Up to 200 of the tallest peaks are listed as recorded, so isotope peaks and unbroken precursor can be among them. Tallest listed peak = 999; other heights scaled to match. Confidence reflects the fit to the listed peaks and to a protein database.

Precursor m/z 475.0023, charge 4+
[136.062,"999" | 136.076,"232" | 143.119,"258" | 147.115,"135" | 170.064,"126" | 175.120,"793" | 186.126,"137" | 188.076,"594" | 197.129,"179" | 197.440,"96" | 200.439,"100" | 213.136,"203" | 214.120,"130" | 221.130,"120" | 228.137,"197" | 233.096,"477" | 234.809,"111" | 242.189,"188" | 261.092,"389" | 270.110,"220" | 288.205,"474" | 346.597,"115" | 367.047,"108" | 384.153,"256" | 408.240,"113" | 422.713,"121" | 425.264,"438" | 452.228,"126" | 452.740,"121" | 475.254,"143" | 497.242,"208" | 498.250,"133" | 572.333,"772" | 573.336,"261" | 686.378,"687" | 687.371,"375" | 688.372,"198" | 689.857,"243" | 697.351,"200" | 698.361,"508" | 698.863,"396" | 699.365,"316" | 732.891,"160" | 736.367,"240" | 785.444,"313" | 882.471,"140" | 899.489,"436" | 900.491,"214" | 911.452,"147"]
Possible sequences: {"MELKPGDNLNVNFHLR": "99%"}
Modified residues: none
Formula: C83H133N25O24S
Mass error: +6.6 ppm
Cleavages seen: 9 of 15
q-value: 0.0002
Species: Mus musculus
Observed mass: 1895.980 Da
Order taken from the database: M1-E2, L3-K4, P5-L9
Peak labels: 175.12 (y1) | 572.33 (y4) | 686.38 (y5) | 698.36 (y12 2+) | 233.10 (a2) | 288.21 (y2) | 425.26 (y3) | 899.49 (y7) | 698.86 (y12 2+ isotope) | 261.09 (b2) | 699.37 (y12 2+ 2nd isotope) | 785.44 (y6) | 573.34 (y4 isotope) | 384.15 (internal PGDN) | 689.86 (y12-NH3 2+) | 270.11 (internal PGD) | 900.49 (y7 isotope) | 213.14 (y3 2+) | 228.14 (internal NL) | 242.19 (internal LK) | 882.47 (y7-NH3) | 186.13 (internal NV-CO) | 498.25 (internal VNFH) | 214.12 (internal NV) | 408.24 (y3-NH3)

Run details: The sample was prepared from Mus musculus. Sample conditions: strain: AML12; material: extracellular vesicles from hepatocyte conditioned medium; genotype: wild type; medium: serum-free medium; time: 48 h conditioning; extract: ultracentrifugation EV pellet. The proteins had been digested by trypsin. Instrument: Q Exactive.